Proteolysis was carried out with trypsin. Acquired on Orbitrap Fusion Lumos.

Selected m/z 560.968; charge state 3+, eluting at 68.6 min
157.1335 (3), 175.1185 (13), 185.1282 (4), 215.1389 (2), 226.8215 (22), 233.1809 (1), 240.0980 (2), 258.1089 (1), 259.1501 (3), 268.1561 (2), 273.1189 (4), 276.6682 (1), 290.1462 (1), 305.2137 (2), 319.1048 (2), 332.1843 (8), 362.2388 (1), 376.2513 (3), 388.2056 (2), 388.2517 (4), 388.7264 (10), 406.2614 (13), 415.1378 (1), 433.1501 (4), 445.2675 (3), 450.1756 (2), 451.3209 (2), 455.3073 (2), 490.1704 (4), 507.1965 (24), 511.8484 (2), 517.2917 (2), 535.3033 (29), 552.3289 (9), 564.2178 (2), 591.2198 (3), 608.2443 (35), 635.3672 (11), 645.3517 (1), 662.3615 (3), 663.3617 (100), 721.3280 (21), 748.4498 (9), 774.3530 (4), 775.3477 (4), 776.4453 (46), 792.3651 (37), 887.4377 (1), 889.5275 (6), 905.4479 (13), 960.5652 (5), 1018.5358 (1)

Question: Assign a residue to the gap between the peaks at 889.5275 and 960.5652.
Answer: Observed difference: 71.0377. Matching residue: alanine (A). Residue mass: 71.0371.

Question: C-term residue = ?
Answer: R, that is, arginine.

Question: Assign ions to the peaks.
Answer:
- y1, 175.1185
- y2, 290.1462
- y3, 450.1756
- y4, 507.1965
- y5, 608.2443
- y6, 721.3280
- y7, 792.3651
- y8, 905.4479
- y9, 1018.5358
- b1, 406.2614
- b2, 535.3033
- b3, 663.3617
- b4, 776.4453
- b5, 889.5275
- b6, 960.5652
- y2-NH3, 273.1189
- y3-NH3, 433.1501
- y4-NH3, 490.1704
- y5-NH3, 591.2198
- y7-H2O, 774.3530
- y8-H2O, 887.4377
- b2-H2O, 517.2917
- b3-H2O, 645.3517
- a3, 635.3672
- a4, 748.4498
- int(LA-CO), 157.1335
- int(LA), 185.1282
- int(LT), 215.1389
- int(EQ-H2O), 240.0980
- int(EQ), 258.1089
- int(TGC(cam)), 319.1048
- intact tag, 305.2137

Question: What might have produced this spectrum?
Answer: (tmtpro)-TEQILALTGC(cam)DR
Probability correct: 99%

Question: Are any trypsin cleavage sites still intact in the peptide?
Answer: Zero.